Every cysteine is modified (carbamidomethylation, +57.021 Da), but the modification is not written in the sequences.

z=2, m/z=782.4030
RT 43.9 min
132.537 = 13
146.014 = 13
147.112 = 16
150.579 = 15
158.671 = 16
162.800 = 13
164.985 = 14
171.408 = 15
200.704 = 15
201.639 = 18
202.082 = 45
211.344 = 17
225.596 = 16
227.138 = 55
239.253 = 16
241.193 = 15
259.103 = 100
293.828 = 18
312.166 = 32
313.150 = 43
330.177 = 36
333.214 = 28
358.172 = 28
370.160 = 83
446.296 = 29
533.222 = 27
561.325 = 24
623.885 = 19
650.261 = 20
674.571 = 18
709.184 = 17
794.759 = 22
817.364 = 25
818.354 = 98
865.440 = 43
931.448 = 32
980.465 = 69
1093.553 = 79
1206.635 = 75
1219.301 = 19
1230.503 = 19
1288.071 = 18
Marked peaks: y1 +K (147.112), y3 +SV (333.214), y4 +L (446.296), y5 +D (561.325), y7 +NW(kyn) (865.440), y8 +D (980.465), y9 +L (1093.553), y10 +I (1206.635), b2 +SN (202.082), b3 +G (259.103), b4 +V (358.172), a4 (330.177)
Interpretation: SNGVILDNW(kyn)DLSVK
Posterior probability: 90%
Also possible: nothing close
Modifications: oxidation to kynurenine on W9
Calculated monoisotopic mass: 1562.7940 Da
Precursor mass error: -1.7 ppm
Intensity explained: 43%
Bonds covered: 10 of 13
Protein: OmpA/MotB domain protein (Fjoh_2921, A5FFS2)

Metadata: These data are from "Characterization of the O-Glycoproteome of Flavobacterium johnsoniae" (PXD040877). Origin (species): Flavobacterium johnsoniae UW101. The proteins underwent trypsin digestion. Instrument of acquisition: Orbitrap Fusion Lumos.